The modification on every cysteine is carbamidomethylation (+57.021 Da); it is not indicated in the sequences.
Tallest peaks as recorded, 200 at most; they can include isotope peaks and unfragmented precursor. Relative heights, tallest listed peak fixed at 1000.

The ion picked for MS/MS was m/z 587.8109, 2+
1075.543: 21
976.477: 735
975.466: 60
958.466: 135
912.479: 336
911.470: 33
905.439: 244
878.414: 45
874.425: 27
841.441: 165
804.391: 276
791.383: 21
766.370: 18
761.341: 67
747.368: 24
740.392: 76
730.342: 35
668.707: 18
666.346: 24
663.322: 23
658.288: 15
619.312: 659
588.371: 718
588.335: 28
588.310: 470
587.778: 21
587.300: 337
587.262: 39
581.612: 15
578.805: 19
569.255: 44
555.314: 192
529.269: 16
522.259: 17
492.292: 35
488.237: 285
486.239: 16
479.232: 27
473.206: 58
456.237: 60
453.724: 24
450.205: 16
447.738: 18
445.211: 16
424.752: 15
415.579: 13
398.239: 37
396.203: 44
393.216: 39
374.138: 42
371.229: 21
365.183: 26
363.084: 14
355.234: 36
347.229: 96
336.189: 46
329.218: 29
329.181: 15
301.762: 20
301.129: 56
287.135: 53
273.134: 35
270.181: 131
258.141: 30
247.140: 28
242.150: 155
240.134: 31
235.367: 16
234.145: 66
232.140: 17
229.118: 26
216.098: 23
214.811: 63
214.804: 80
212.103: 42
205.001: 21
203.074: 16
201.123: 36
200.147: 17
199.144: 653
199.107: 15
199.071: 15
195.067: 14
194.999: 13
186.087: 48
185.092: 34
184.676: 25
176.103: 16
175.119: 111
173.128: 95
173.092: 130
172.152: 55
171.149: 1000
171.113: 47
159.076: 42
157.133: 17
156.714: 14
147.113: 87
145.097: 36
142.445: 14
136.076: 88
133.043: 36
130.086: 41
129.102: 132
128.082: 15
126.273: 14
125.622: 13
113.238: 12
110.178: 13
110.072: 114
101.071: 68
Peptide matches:
1. VVATGQPEM(+15.99)VK | 99%
Molecular formula: C50H87N13O17S
Error: +0.8 ppm
Matched intensity: 57%
Protein: C-1-tetrahydrofolate synthase, cytoplasmic (MTHFD1, P11586)
Residues: 213-223
Marked peaks: y1 (147.113); y3 (393.216); y4 (522.259); y5 (619.312); y6 (747.368); y7 (804.391); y8 (905.439); y9 (976.477); y10 (1075.543); b2 (199.144); b3 (270.181); b4 (371.229); y1-H2O (129.102); y1-NH3 (130.086); y3-CH4SO (329.218); y5-CH4SO (555.314); y6-NH3 (730.342); y6-H2O²⁺ (365.183); y7-CH4SO (740.392); y8-CH4SO (841.441); y9-CH4SO (912.479); y9-H2O (958.466); y10-H2O²⁺ (529.269); a2 (171.149); parent-H2O²⁺ (578.805); int. AT-CO (145.097); int. TG (159.076); int. VA (171.113); int. AT (173.092); int. GQ (186.087); int. TGQ (287.135); int. VATG (329.181); int. PEM(+15.99) (374.138); int. PEM(+15.99)V (473.206); Imm-Q (101.071); a2 13C (172.152); b2 13C (200.147)

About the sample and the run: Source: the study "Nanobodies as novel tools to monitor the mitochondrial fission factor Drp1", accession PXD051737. The sample derives from Homo sapiens. Experimental condition: strain: U2OS; material: cell lysate pull-down (bound fraction); extract: nanotrap immunoprecipitation. Digest: trypsin. Data were collected on Q Exactive HF. These are deconvoluted peaks, so an ion of higher charge, the precursor included, can appear at its 1+ m/z.